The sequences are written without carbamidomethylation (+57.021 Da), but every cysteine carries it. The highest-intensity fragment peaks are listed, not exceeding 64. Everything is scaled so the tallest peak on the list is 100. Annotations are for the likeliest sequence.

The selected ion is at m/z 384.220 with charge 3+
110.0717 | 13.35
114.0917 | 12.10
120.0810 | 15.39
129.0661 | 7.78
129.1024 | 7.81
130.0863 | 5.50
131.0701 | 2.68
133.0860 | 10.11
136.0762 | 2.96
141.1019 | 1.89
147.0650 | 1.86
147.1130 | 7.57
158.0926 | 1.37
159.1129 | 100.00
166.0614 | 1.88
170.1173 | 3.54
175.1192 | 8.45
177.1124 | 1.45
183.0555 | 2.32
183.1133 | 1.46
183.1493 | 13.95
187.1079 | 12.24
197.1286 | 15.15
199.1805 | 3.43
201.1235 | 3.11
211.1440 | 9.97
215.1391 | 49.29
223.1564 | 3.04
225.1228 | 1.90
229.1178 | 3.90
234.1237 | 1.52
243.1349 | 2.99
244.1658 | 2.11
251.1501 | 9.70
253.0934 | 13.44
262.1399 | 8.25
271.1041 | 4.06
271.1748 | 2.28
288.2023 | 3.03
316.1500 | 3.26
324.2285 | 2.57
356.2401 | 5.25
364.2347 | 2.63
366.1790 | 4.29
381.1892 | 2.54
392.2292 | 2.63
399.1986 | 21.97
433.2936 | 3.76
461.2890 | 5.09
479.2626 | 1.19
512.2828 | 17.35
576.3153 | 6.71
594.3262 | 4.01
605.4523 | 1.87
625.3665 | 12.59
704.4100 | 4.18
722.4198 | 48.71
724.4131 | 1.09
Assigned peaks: 110.0717: imm. H; 129.1024: y1-H2O; 130.0863: y1-NH3; 147.1130: y1; 159.1129: a2; 183.1493: internal-IP-CO; 187.1079: b2; 201.1235: internal-VE-CO; 211.1440: internal-IP; 215.1391: internal-EI-CO; 223.1564: internal-LH-CO; 225.1228: internal-EI-H2O; 229.1178: internal-VE; 243.1349: internal-EI; 251.1501: internal-LH; 253.0934: internal-HD; 262.1399: y2; 316.1500: b3; 324.2285: internal-IPL; 364.2347: internal-LLH; 366.1790: internal-LHD; 381.1892: y3-H2O; 399.1986: y3; 461.2890: internal-PLLH; 479.2626: internal-LLHD; 512.2828: y4; 576.3153: internal-PLLHD; 625.3665: y5; 704.4100: y6-H2O; 722.4198: y6
Sequence: SVEIPLLHDK
Confidence in the match: confident
Chemical formula: C52H87N13O16; Bond coverage: 8 of 9; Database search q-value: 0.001; Measured neutral mass: 1149.638 Da

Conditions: The study's record names Spodoptera frugiperda and Trichoplusia ni. Sample details: strain: Sf21; material: cells; extract: tryptic peptides, high pH reversed-phase prefractionated; method: MaxQuant Andromeda peak list, HCD FTMS. Cleavage enzyme: trypsin. The software merged each recognised isotope cluster into one peak at charge 1.